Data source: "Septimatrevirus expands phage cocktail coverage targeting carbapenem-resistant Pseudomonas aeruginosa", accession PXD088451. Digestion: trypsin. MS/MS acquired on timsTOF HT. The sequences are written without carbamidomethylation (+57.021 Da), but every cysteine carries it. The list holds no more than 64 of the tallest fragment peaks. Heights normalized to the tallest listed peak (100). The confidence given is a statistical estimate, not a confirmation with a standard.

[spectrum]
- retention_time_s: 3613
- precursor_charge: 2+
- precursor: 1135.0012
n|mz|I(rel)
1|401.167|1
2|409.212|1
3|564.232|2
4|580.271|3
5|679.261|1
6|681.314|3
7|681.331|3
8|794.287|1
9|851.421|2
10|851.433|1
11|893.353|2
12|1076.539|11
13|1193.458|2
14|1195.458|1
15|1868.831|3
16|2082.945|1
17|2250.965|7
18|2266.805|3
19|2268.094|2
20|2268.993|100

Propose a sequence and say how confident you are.
ADDVYDDVDGQPQGLTGNDFK (near certain, 99%)

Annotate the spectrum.
401.167 → b(4)
409.212 → y(3)
564.232 → b(5)
580.271 → y(5)
679.261 → b(6)
681.314 → y(6)
794.287 → b(7)
851.421 → y(8)
893.353 → b(8)
1076.539 → y(10)
1193.458 → b(11)
1868.831 → y(17)
2082.945 → y(19)
2268.993 → parent

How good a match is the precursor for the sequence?
Since the calculated m/z is 1134.9982, the error works out to +2.6 ppm.